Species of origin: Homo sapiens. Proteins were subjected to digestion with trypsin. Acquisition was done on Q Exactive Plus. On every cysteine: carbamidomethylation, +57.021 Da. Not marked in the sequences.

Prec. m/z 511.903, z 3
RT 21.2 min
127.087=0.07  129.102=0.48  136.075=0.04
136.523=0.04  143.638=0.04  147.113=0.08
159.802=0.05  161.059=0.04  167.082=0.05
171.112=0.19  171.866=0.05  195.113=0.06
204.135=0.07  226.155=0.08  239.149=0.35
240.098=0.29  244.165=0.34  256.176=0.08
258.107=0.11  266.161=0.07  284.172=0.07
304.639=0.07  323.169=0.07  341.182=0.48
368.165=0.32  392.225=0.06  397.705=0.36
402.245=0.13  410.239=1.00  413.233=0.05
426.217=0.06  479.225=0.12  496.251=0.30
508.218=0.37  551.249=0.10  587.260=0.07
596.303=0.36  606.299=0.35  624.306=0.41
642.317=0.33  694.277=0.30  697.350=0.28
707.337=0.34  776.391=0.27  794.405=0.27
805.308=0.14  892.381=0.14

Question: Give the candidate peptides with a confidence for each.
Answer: KQQQEPTGEPS[+79.9663]PK (99%)

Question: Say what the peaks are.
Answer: 129.102 y1-H2O+, 147.113 y1+, 226.155 y2-H2O+, 239.149 b2-H2O+, 240.098 internal QE-H2O, 244.165 y2+, 258.107 internal QE, 397.705 y8-H3PO4++, 410.239 y4-H3PO4+, 496.251 b4-NH3+, 508.218 y4+, 596.303 y6-H3PO4+, 624.306 b5-H2O+, 642.317 b5+, 694.277 y6+, 697.350 y7-H3PO4+, 794.405 y8-H3PO4+, 892.381 y8+

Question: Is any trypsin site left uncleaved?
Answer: Yes: after K1 (1 in all).